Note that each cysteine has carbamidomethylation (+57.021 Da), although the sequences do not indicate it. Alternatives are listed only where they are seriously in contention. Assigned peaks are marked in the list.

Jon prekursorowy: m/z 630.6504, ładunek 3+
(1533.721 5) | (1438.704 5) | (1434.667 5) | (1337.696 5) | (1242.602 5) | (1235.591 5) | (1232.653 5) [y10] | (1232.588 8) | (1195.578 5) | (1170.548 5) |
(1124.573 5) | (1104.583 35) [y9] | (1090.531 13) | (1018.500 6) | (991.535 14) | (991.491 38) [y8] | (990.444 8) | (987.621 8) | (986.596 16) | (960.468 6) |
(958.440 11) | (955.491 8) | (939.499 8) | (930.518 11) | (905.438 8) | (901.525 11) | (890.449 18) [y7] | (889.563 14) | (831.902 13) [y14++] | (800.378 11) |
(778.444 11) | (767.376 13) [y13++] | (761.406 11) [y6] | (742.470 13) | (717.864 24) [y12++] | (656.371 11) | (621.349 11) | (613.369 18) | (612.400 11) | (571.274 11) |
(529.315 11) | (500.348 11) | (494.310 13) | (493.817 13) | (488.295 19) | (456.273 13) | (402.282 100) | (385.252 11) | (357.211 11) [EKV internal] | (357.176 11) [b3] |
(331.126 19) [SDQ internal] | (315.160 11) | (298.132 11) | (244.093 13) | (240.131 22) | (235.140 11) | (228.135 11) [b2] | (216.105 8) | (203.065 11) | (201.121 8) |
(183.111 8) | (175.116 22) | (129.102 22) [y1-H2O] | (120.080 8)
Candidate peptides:
1. LNEVSDQLTEEEEKVK: high, 99%
Formula: C79H132N20O33
Explained intensity: 27%
Backbone bonds with an ion: 8 of 15
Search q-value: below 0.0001
Precursor neutral mass: 1888.929 Da
Residues whose order the peaks leave open: L1-N2, S5-D6, E11-K16

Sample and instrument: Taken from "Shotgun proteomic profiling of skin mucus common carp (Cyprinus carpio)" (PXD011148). Organism(s): Cyprinus carpio. The study examines how common carp skin mucus proteins change after exposure to the ciliate parasite Ichthyophthirius multifiliis. Fish were exposed by cohabitation with naturally infected gourami, and their skin mucus was sampled at 1 and 9 days post-exposure, alongside non-exposed controls (3 fish per group). Mucus solubilized in urea/thiourea/CHAPS lysis buffer, sonicated; 1D SDS-PAGE, silver staining, in-gel trypsin digestion; nano-LC on a 25 cm PepMap C18 column, TripleTOF 5600+ with IDA library runs and SWATH quantification. Conditions of this sample: material: skin mucus; treatment: Ichthyophthirius multifiliis exposure by cohabitation; time: 9 days post-exposure; group: exposed 9 days. Digestion of the proteins employed trypsin. These spectra were measured on TripleTOF 5600.